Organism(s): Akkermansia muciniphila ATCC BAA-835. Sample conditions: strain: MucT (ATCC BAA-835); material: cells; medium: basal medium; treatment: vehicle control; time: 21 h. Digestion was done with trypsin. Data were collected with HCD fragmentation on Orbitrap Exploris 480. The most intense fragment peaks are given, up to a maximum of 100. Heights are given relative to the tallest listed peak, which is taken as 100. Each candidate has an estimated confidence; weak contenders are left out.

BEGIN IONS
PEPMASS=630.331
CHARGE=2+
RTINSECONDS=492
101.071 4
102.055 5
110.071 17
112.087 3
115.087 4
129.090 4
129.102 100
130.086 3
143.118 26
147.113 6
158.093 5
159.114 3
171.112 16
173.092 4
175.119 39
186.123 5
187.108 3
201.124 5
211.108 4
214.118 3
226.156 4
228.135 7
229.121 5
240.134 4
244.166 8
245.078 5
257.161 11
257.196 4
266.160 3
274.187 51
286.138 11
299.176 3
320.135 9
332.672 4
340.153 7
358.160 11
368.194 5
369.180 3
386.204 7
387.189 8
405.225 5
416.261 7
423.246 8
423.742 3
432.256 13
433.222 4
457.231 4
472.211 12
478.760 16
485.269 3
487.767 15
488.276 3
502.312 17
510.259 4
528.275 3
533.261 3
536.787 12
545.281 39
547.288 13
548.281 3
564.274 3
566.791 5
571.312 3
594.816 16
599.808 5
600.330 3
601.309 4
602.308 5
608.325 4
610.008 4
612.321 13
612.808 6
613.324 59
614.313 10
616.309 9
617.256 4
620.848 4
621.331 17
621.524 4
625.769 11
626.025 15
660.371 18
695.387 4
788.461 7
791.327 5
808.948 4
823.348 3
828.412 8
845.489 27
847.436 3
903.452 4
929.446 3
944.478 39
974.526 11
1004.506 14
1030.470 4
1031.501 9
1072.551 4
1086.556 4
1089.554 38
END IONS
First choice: AVDEGKLDKER
Estimated confidence: almost certain
Elemental formula: C52H90N16O20
Calculated monoisotopic mass: 1258.6517 Da
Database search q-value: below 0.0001
Measured neutral mass: 1258.647 Da
Order not fixed by the main ion series: none
Peak identities: immonium E = 102.055 | immonium R-NH3 = 112.087 | a2 = 143.118 | y1-NH3 = 158.093 | b2 = 171.112 | y1 = 175.119 | b3 = 286.138 | y7²⁺ = 423.246 | y3 = 432.256 | b9²⁺ = 478.760 | y8²⁺ = 487.767 | y9²⁺ = 545.281 | y4 = 547.288 | y10²⁺ = 594.816 | parent-H2O²⁺ = 621.331 | y5 = 660.371 | y6 = 788.461 | b8 = 828.412 | y7 = 845.489 | y8 = 974.526 | y9 = 1089.554